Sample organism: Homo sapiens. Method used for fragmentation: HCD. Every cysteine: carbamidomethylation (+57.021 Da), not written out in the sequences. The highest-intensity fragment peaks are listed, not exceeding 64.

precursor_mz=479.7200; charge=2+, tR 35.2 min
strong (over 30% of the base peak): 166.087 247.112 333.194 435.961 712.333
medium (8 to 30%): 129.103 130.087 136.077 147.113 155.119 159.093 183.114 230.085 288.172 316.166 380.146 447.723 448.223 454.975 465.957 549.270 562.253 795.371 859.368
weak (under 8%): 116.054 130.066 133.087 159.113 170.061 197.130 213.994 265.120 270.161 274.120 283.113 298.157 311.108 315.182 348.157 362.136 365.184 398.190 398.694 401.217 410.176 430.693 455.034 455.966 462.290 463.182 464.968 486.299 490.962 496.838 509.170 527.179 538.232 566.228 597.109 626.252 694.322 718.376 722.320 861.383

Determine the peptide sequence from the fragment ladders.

The neutral mass calculated from the precursor m/z 479.7200 and charge 2+ is 957.425 Da.

From a start of water plus a proton (19.018), the y ions read from the C-terminal end:
y1 147.113: +128.095 = K
y2 333.194: +186.081 = W
y3 448.223: +115.029 = D
y4 549.270: +101.047 = T
y5 712.333: +163.063 = Y
y6 859.368: +147.035 = M(+15.99)
The last y ion falls 99.06 short of MH+, which corresponds to V

The b series is read from the N-terminus and starts from a proton (1.007):
b2 247.112: +246.105 = possibly M(+15.99) + V
b3 410.176: +163.064 = Y
b5 626.252: +216.076 = possibly D + T, or E + S
Between the last b ion and the whole peptide (MH+ - H2O): 314.17 = possibly K + W

The peptide matched here is VM(ox)YTDWK; its mass is calculated as 957.427 Da.

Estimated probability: 0.90
Peak labels: y1 +K (147.113), y2 +W (333.194), y3 +D (448.223), y4 +T (549.270), y5 +Y (712.333), y6 +M(ox) (859.368), b2 +VM(ox) (247.112), b3 +Y (410.176), b5 +TD (626.252), y1-H2O (129.103), y1-NH3 (130.087), y2-H2O (315.182), y2-NH3 (316.166), y5-H2O (694.322), y5-NH3++ (348.157), y6-CH4SO (795.371), b2-CH4SO (183.114), b5-CH4SO (562.253), p-CH4SO++ (447.723), internal YTD-H2O (362.136), internal YTD (380.146), internal M(ox)YTD (527.179), internal YTDW (566.228), imm(Y) (136.077), imm(W) (159.093)